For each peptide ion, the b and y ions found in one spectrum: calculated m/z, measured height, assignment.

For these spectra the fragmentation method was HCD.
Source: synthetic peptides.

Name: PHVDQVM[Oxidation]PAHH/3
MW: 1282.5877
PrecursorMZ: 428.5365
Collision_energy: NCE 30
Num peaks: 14
156.077 629 y1
231.116 130 y4 2+
235.119 619 b2
289.140 180 b5 2+
293.136 240 y2
304.634 40 y5 2+
334.187 130 b3
364.173 100 y3
449.214 270 b4
461.226 999 y4
525.245 30 y9 2+
577.273 949 b5
608.261 190 y5
676.341 629 b6

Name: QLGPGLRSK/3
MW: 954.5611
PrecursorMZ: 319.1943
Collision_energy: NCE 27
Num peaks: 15
147.113 50 y1
234.145 30 y2
252.169 20 y4 2+
280.679 140 y5 2+
329.206 649 y6 2+
357.716 999 y7 2+
390.246 100 y3
396.224 30 b4
405.235 180 b8 2+
414.259 40 y8 2+
503.330 90 y4
560.352 589 y5
657.404 50 y6
714.426 50 y7
809.463 30 b8

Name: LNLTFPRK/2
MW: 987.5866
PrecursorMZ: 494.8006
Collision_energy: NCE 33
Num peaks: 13
147.113 260 y1
228.134 959 b2
303.214 20 y2
324.695 40 y5 2+
341.218 90 b3
381.237 80 y6 2+
400.267 270 y3
438.259 100 y7 2+
442.266 30 b4
547.335 490 y4
648.383 999 y5
761.467 679 y6
875.510 390 y7

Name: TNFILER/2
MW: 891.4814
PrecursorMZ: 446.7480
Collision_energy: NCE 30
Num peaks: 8
175.119 220 y1
216.098 599 b2
304.162 130 y2
363.166 130 b3
417.246 949 y3
530.330 579 y4
677.398 999 y5
791.441 120 y6

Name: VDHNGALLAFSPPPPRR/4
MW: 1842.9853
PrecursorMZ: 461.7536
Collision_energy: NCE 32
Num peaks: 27
175.119 170 y1
240.482 60 y6 3+
262.117 10 b5 2+
263.166 110 y4 2+
311.693 340 y5 2+
352.162 30 b3
354.177 20 b7 2+
360.219 979 y6 2+
403.735 579 y7 2+
428.273 40 y3
466.204 40 b4
477.269 579 y8 2+
498.284 30 y14 3+
512.788 999 y9 2+
523.226 50 b5
525.326 190 y4
569.330 280 y10 2+
594.263 440 b6
622.378 280 y5
625.872 30 y11 2+
689.901 20 y13 2+
707.347 549 b7
719.431 110 y6
746.923 10 y14 2+
806.463 40 y7
820.431 110 b8
891.468 70 b9

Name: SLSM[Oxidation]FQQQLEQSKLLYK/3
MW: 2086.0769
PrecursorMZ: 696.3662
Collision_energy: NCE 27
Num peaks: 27
147.113 92 y1
201.123 344 b2
288.155 80 b3
310.176 161 y2
423.260 69 y3
435.191 34 b4
440.269 11 y7 2+
504.790 34 y8 2+
536.344 46 y4
561.332 46 y9 2+
582.259 11 b5
625.361 34 y10 2+
664.439 34 y5
689.390 126 y11 2+
710.318 11 b6
751.471 69 y6
753.420 172 y12 2+
826.954 655 y13 2+
879.530 92 y7
900.472 184 y14 2+
943.988 999 y15 2+
966.435 23 b8
1008.572 103 y8
1121.656 69 y9
1249.715 34 y10
1377.774 34 y11
1652.901 11 y13

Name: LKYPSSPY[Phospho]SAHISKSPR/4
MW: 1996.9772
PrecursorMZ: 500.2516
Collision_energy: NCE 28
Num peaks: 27
242.186 100 b2
272.172 50 y2
287.669 10 y5 2+
338.687 20 b6 2+
344.211 60 y6 2+
359.204 70 y3
405.250 90 b3
412.741 30 y7 2+
441.547 999 y11 3+
448.259 20 y8 2+
470.557 120 y12 3+
487.299 60 y4
491.775 80 y9 2+
531.919 220 y14 3+
574.331 240 y5
586.273 130 y15 3+
589.334 30 b5
613.290 130 y10 2+
628.972 90 y16 3+
661.816 669 y11 2+
676.366 80 b6
687.415 80 y6
705.332 120 y12 2+
748.848 120 y13 2+
797.375 120 y14 2+
824.474 30 y7
982.543 20 y9

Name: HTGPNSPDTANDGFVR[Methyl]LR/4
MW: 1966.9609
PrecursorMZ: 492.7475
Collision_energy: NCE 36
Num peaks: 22
175.119 200 y1
239.114 250 b2
254.119 30 b5 2+
288.203 70 y2
296.135 310 b3
297.635 40 b6 2+
352.732 10 y5 2+
381.243 999 y6 2+
393.188 40 b4
438.756 60 y7 2+
458.909 50 y12 3+
495.778 210 y8 2+
507.231 370 b5
531.296 260 y9 2+
581.820 659 y10 2+
594.263 120 b6
639.333 549 y11 2+
687.860 310 y12 2+
731.376 20 y13 2+
761.478 70 y6
806.343 10 b8
876.505 10 y7

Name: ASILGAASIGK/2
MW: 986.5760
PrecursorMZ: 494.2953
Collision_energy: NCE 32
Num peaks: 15
147.113 30 y1
159.076 90 b2
204.134 160 y2
272.160 190 b3
317.218 110 y3
358.719 30 y8 2+
385.245 30 b4
404.250 120 y4
475.287 90 y5
513.303 20 b6
546.325 100 y6
603.346 999 y7
716.430 539 y8
829.514 60 y9
916.546 20 y10

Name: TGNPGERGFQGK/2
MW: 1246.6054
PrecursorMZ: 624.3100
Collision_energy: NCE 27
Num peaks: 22
147.113 150 y1
159.076 80 b2
204.134 240 y2
273.119 190 b3
332.193 50 y3
427.194 20 b5
479.261 60 y4
488.254 999 y9 2+
522.747 40 b10 2+
536.283 60 y5
545.275 350 y10 2+
551.257 60 b11 2+
556.236 30 b6
573.786 170 y11 2+
692.384 50 y6
712.337 30 b7
878.448 90 y8
916.427 100 b9
975.501 519 y9
1044.486 230 b10
1089.544 30 y10
1101.507 150 b11